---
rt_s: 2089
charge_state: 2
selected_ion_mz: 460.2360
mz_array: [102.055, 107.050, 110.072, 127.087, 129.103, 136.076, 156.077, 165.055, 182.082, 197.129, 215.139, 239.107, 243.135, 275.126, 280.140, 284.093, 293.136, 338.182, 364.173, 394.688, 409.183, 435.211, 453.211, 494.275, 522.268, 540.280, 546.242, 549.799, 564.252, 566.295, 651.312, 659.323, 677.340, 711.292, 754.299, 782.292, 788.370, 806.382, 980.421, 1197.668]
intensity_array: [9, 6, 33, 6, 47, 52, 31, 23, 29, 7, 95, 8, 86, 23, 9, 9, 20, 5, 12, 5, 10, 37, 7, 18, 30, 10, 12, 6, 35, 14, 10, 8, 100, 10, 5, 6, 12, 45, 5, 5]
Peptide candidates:
1. IELEAAHH [99%]
PTMs: none; Elemental formula: C40H62N12O13; Calculated monoisotopic mass: 918.4559 Da; Intensity explained: 65%; Bonds covered: 7 of 7; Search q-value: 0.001; Residues whose order the peaks leave open: none
Peak annotations: {"Imm-E": 102.06, "Imm-H": 110.07, "y1": 156.08, "a2": 215.14, "b2": 243.14, "y2-H2O": 275.13, "int AAH": 280.14, "y2": 293.14, "y3": 364.17, "y7-H2O++": 394.69, "int EAAH": 409.18, "y4": 435.21, "y5-H2O": 546.24, "y5": 564.25, "y6-H2O": 659.32, "y6": 677.34, "y7-H2O": 788.37, "y7": 806.38}

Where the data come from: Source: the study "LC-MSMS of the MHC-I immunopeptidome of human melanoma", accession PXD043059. Species: Homo sapiens. Sample conditions: extract: MHC class I immunoprecipitated peptides. No protease was added before measurement. Instrument | orbitrap.